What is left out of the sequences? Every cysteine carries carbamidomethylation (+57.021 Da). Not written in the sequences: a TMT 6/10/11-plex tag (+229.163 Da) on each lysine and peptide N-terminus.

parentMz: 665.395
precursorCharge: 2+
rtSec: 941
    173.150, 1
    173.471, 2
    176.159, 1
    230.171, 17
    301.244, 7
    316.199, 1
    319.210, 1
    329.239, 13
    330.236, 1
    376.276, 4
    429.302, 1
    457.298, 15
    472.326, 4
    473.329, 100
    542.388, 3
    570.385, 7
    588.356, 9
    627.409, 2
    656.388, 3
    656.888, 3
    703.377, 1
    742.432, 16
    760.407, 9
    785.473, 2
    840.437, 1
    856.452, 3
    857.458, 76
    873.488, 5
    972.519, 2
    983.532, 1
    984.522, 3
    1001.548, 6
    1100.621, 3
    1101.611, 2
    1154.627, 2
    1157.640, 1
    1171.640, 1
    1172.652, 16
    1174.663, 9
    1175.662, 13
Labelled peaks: y1 +K at 376.276 | y2 +P at 473.329 | y3 +D at 588.356 | y4 +D at 703.377 | y5 +G at 760.407 | y6 +I at 873.488 | y7 +Q at 1001.548 | b1 +V at 329.239 | b2 +Q at 457.298 | b3 +I at 570.385 | b4 +G at 627.409 | b5 +D at 742.432 | b6 +D at 857.458 | y7-H2O at 983.532 | y7-NH3 at 984.522 | b6-NH3 at 840.437 | a1 at 301.244 | a2 at 429.302 | a3 at 542.388 | precursor-H2O++ at 656.388 | tag ion at 230.171 | precursor-H2O++ iso1 at 656.888
Likeliest peptide: VQIGDDPK
Match confidence: confident, 99%
Mods: only the fixed ones
Molecular formula: C53[13C]8H102N12[15N]2O18
Intensity explained: 82%
Bond coverage: 7 of 7
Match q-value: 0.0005
Taxon: Chlamydomonas reinhardtii
Measured neutral mass: 1328.775 Da
Order not shown by the fragments: none

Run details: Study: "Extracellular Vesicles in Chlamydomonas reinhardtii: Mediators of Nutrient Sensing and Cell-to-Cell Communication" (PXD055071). This one is from Chlamydomonas reinhardtii. Conditions of this sample: material: extracellular vesicles from culture medium. Digestion: trypsin. MS/MS on Orbitrap Fusion, fragmentation by HCD.